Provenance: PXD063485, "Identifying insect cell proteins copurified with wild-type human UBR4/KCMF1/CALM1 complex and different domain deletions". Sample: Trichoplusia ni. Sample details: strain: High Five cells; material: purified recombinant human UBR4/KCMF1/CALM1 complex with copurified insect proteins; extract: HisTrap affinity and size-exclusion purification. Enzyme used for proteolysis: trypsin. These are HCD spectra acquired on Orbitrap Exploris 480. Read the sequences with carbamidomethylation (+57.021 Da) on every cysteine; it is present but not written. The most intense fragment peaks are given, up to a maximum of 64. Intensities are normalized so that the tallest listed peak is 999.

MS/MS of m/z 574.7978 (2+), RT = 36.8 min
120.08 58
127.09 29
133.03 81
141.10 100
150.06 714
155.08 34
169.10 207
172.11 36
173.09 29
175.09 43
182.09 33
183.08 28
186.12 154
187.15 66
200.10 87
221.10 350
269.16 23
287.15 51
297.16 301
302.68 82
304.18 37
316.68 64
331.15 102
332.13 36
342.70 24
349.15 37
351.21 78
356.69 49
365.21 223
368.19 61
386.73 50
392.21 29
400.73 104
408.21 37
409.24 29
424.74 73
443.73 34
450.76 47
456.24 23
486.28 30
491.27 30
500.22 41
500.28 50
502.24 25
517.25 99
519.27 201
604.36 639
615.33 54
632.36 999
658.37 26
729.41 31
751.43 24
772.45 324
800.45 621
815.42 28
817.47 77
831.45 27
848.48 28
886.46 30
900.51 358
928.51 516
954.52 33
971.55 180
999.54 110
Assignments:
- y1, 150.06
- y2, 221.10
- y3, 349.15
- y5, 517.25
- b2, 304.18
- b4, 519.27
- b5, 632.36
- b5++, 316.68
- b6, 729.41
- b6++, 365.21
- b7, 800.45
- b7++, 400.73
- b8, 928.51
- b9, 999.54
- b9++, 500.28
- y3-H2O, 331.15
- y3-NH3, 332.13
- y5-NH3, 500.22
- b2-NH3, 287.15
- b4-NH3, 502.24
- b5-NH3, 615.33
- b6-NH3++, 356.69
- b7-NH3++, 392.21
- b8-NH3++, 456.24
- b9-H2O++, 491.27
- a5, 604.36
- a7, 772.45
- a8, 900.51
- a9, 971.55
- int(PA-CO), 141.10
- int(PA), 169.10
- int(AQ-CO), 172.11
- int(AQ), 200.10
- int(PAQ), 297.16
- int(PAQA), 368.19
- imm F, 120.08
Possible peptides:
#1 FRTNLPAQAM - very strong, 99%
Mods: none
Monoisotopic mass: 1147.5808 Da
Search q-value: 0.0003
Species: Trichoplusia ni
Cleavage: one end was not made by the enzyme
Residues the ladder does not order: F1-R2, T3-N4